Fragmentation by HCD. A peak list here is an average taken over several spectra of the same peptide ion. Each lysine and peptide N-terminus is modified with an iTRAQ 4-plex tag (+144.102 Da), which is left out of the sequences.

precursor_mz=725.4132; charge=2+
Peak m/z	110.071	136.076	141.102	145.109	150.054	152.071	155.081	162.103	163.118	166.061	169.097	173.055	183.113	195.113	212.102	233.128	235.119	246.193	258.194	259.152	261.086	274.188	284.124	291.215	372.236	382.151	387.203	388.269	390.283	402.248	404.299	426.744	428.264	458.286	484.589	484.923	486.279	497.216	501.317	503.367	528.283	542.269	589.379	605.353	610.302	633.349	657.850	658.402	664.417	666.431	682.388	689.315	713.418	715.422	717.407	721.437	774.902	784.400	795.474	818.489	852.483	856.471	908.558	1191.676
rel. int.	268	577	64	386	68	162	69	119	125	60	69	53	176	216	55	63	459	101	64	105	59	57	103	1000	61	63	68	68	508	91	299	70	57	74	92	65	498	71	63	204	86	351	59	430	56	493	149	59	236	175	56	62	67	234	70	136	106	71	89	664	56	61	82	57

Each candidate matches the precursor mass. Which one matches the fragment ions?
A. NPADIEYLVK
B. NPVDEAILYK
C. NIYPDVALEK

A
Totals of matched b and y ions: 10 for A, 3 for B and 5 for C.

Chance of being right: 0.99
Fragment annotation: 291.215 (y1); 136.076 (imm(Y)); 390.283 (y2); 145.109 (whole tag); 542.269 (b4); 503.367 (y3); 666.431 (y4); 259.152 (b1); 284.124 (PAD internal); 795.474 (y5); 908.558 (y6); 784.400 (b6); 689.315 (PADIEY internal); 1191.676 (y9); 274.188 (y1-NH3)